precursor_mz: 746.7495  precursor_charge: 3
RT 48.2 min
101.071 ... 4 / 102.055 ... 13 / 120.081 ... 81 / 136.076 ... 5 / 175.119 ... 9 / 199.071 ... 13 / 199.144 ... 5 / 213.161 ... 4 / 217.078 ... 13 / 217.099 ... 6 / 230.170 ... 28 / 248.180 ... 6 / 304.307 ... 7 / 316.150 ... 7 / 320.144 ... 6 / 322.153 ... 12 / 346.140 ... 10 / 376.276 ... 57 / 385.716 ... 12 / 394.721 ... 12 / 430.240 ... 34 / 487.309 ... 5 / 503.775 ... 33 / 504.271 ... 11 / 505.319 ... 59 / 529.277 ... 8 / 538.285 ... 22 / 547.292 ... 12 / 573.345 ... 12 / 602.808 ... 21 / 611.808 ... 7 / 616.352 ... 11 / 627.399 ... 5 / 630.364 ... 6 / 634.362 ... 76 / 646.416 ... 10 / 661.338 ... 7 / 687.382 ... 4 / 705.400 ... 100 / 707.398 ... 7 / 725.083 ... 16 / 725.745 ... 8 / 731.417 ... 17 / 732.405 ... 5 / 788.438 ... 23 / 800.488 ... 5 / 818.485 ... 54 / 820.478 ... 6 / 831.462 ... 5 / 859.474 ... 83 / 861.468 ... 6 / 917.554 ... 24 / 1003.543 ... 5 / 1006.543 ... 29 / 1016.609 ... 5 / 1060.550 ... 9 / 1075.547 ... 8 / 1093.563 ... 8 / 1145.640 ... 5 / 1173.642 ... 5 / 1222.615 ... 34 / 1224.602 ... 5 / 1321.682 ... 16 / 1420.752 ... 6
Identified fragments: 376.276 y1 +K(+229.16); 505.319 y2 +E; 634.362 y3 +E; 705.400 y4 +A; 818.485 y5 +L; 917.554 y6 +V; 1016.609 y7 +V; 573.345 b3 +(+229.16)-ETL; 630.364 b4 +G; 731.417 b5 +T; 788.438 b6 +G; 859.474 b7 +A; 1006.543 b8 +F; 1093.563 b9 +S; 1222.615 b10 +E; 1321.682 b11 +V; 1420.752 b12 +V; 487.309 y2-H2O; 616.352 y3-H2O; 687.382 y4-H2O; 199.144 int. VV; 213.161 int. VL; 316.150 int. SEV; 102.055 Imm-E; 120.081 Imm-F; 230.170 whole tag
Proposed sequence: (+229.16)-ETLGTGAFSEVVLAEEK(+229.16)
Estimated probability: 0.99
PTMs: a TMT 6/10/11-plex tag on the N-terminus and a TMT 6/10/11-plex tag on K17
Share of listed intensity explained: 67%
Bond coverage: 14 of 16
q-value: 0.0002
Observed mass: 2237.227 Da
Residues the ladder does not order: E1-L3

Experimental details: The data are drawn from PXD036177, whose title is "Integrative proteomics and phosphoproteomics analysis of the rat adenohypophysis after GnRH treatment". The sample was sourced from Rattus norvegicus. Conditions of this sample: material: adenohypophysis; multiplexed conditions: negative control and GnRH (gonadorelin) treated. The sample was digested using trypsin. The instrument was Q Exactive HF, and the fragmentation method was HCD.